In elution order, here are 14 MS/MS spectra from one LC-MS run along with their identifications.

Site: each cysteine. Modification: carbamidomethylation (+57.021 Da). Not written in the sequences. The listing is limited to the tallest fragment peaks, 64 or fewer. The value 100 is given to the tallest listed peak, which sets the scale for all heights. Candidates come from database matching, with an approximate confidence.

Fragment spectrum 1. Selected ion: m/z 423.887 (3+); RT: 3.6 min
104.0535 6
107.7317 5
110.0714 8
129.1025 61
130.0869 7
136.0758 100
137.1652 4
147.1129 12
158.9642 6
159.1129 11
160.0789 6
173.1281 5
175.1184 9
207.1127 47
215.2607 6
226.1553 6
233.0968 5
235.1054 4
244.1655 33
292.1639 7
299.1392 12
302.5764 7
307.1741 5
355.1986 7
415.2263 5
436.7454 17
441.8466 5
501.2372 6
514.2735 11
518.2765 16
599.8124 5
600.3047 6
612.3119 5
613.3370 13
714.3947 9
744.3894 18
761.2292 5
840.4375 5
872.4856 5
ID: AYYKENKEPK (firm)
Fragment annotation:
129.1025 y(1)-18
130.0869 y(1)-17
136.0758 Imm-Y
147.1129 y(1)
207.1127 a(2)
226.1553 y(2)-18
235.1054 b(2)
244.1655 y(2)
292.1639 internal YK
355.1986 y(3)-18
436.7454 y(7)^2+
518.2765 y(8)^2+
599.8124 y(9)^2+
744.3894 y(6)
872.4856 y(7)

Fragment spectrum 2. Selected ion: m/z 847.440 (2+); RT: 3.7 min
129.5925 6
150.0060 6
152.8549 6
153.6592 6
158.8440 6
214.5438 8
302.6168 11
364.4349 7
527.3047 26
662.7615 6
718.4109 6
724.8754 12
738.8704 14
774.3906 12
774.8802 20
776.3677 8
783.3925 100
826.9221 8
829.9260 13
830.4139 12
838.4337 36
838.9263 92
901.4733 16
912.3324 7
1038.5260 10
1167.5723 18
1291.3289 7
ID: RVRDEHPSNANSLAK (good)
Fragment annotation:
527.3047 b(4)
738.8704 b(13)^2+
774.3906 b(14)^2+
776.3677 b(6)-17
838.4337 prec-18^2+
838.9263 prec-17^2+
901.4733 y(9)
1038.5260 y(10)
1167.5723 y(11)

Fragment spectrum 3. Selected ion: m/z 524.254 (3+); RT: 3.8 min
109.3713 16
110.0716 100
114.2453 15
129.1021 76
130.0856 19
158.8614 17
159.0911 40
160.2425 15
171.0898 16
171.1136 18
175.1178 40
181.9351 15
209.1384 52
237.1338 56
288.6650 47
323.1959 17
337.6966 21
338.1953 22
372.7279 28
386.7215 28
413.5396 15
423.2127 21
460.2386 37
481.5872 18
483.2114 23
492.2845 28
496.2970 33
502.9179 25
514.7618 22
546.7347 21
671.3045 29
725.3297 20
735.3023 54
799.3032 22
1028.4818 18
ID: HVNKPPVSGGEM[Oxidation]M[Oxidation]R (good)
Fragment annotation:
110.0716 Imm-H
175.1178 y(1)
209.1384 a(2)
237.1338 b(2)
288.6650 b(5)^2+
386.7215 b(7)^2+
502.9179 prec-64^3+
546.7347 y(10)^2+
735.3023 y(7)-64
799.3032 y(7)
1028.4818 y(10)-64

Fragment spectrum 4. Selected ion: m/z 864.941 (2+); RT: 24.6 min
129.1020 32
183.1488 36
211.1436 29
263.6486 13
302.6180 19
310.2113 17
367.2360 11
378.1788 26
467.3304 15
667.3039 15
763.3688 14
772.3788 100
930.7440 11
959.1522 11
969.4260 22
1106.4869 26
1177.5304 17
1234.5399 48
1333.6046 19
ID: GKPIVGAHSVEEFCAK (good)
Fragment annotation:
129.1020 y(1)-18
183.1488 internal PI-28
211.1436 internal PI
310.2113 internal PIV
378.1788 y(3)
667.3039 y(12)^2+
763.3688 y(14)-18^2+
772.3788 y(14)^2+
969.4260 y(8)
1106.4869 y(9)
1177.5304 y(10)
1234.5399 y(11)
1333.6046 y(12)

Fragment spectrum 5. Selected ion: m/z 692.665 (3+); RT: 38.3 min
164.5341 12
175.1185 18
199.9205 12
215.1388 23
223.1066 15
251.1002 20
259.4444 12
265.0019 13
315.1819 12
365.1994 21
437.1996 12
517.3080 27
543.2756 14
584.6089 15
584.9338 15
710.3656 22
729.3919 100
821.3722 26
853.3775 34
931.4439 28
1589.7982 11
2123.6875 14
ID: YSAQM[Oxidation]HAINLSDPDTLQR (good)
Fragment annotation:
175.1185 y(1)
215.1388 internal TL
223.1066 a(2)
251.1002 b(2)
365.1994 y(6)^2+
517.3080 y(4)
729.3919 y(6)
931.4439 y(8)

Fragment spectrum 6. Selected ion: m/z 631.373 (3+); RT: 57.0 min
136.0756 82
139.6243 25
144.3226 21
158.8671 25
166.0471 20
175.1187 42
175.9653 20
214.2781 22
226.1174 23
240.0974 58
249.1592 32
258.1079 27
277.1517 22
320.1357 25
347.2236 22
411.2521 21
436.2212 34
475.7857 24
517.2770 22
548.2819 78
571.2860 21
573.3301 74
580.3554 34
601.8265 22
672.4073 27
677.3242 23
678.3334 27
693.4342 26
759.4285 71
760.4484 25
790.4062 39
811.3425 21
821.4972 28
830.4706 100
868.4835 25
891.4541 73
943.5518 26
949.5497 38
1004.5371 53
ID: IRPVNIQQLASVTVTPR (firm)
Fragment annotation:
175.1187 y(1)
347.2236 b(6)^2+
411.2521 b(7)^2+
573.3301 y(5)
580.3554 b(5)
672.4073 y(6)
693.4342 b(6)
759.4285 y(7)
760.4484 b(14)^2+
821.4972 b(7)
830.4706 y(8)
943.5518 y(9)
949.5497 b(8)

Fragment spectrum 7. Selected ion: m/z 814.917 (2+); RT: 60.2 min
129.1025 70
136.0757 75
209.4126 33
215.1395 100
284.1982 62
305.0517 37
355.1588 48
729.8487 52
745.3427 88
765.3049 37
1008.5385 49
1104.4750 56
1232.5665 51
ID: GILIQMLDHCVSSR (good)
Fragment annotation:
284.1982 b(3)
729.8487 y(12)^2+
745.3427 y(6)
1104.4750 y(9)
1232.5665 y(10)

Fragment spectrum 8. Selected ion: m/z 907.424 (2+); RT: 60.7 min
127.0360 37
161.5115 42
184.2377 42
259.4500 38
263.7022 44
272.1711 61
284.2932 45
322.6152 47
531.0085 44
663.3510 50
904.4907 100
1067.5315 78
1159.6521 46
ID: AQM[Oxidation]DDGLYGAIYVEPR (good)
Fragment annotation:
272.1711 y(2)
663.3510 y(5)
904.4907 y(8)
1067.5315 y(9)

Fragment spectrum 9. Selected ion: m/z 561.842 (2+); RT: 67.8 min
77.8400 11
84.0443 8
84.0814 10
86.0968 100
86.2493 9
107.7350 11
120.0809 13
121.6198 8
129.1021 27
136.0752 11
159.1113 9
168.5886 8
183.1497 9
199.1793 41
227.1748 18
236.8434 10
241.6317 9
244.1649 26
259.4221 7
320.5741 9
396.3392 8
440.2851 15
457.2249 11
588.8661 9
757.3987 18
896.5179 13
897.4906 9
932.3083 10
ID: LIIDLDPVPK (good)
Fragment annotation:
84.0814 Imm-K-17
86.0968 Imm-L/I
129.1021 y(1)-18
199.1793 a(2)
227.1748 b(2)
244.1649 y(2)
440.2851 y(4)
896.5179 y(8)

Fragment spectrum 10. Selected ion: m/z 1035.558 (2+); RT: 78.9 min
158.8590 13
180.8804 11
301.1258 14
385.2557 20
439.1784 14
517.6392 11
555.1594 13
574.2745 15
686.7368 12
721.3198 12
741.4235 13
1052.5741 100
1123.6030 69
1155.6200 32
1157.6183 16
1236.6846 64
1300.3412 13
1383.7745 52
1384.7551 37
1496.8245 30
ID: IAM[Oxidation]GGQLFLAPVDVEQPLR (good)
Fragment annotation:
385.2557 y(3)
574.2745 b(6)
741.4235 y(6)
1052.5741 y(9)
1123.6030 y(10)
1236.6846 y(11)
1383.7745 y(12)
1496.8245 y(13)

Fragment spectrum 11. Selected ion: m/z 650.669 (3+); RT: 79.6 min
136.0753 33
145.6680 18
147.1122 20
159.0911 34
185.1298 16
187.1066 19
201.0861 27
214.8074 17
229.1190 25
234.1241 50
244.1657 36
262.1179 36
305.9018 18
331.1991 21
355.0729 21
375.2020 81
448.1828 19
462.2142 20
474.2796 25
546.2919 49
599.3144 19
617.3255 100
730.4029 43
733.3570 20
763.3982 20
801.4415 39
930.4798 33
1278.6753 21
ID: NFLVFQGDVEAIASQSPK (firm)
Fragment annotation:
147.1122 y(1)
185.1298 internal AI
201.0861 internal EA
229.1190 internal VE
234.1241 a(2)
244.1657 y(2)
262.1179 b(2)
331.1991 y(3)
375.2020 b(3)
448.1828 internal FQGD
474.2796 b(4)
546.2919 y(5)
599.3144 y(6)-18
617.3255 y(6)
730.4029 y(7)
801.4415 y(8)
930.4798 y(9)

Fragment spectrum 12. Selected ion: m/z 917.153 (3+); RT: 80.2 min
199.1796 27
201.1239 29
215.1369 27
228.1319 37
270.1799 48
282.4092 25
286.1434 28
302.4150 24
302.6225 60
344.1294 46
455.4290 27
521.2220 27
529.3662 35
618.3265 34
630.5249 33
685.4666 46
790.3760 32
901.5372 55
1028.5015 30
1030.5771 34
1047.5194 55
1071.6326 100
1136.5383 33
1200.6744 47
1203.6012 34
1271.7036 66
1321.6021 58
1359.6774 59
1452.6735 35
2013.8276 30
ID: NFKEVSGGLDVGFQAEGLTDGVLLGVK (good)
Fragment annotation:
270.1799 internal GVL
529.3662 y(5)
618.3265 b(5)
685.4666 y(7)
901.5372 y(9)
1047.5194 b(10)
1071.6326 y(11)
1200.6744 y(12)
1203.6012 b(12)
1271.7036 y(13)

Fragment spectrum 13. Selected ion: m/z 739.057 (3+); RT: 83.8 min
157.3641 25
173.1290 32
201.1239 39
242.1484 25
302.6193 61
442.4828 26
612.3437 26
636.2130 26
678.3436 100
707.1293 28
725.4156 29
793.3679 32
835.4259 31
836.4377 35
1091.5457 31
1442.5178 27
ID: QLLQEIVIQEDLDPFEASK (good)
Fragment annotation:
242.1484 b(2)
678.3436 y(6)
725.4156 b(6)
793.3679 y(7)

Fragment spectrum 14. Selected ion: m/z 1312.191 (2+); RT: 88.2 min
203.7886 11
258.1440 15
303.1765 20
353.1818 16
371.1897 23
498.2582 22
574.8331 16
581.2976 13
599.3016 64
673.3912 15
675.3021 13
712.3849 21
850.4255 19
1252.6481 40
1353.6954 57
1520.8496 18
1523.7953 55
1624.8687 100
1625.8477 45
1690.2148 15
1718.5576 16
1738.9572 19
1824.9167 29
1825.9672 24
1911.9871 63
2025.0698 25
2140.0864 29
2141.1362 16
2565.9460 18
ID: TPTALDISSITGITSSLYESGLLGAR (good)
Fragment annotation:
258.1440 internal SGL
303.1765 y(3)
353.1818 b(4)-18
371.1897 b(4)
581.2976 b(6)-18
599.3016 b(6)
673.3912 y(7)
712.3849 b(7)
1252.6481 y(12)
1353.6954 y(13)
1523.7953 y(15)
1911.9871 y(19)
2025.0698 y(20)
2140.0864 y(21)

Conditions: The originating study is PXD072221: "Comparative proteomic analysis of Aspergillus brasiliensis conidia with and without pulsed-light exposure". Source species: Aspergillus brasiliensis CBS 101740. Sample conditions: strain: CBS 101740; material: conidia; treatment: untreated control; dose: 0 J/cm2. Proteolytic enzyme: trypsin. Mass spectrometer used: Q Exactive HF.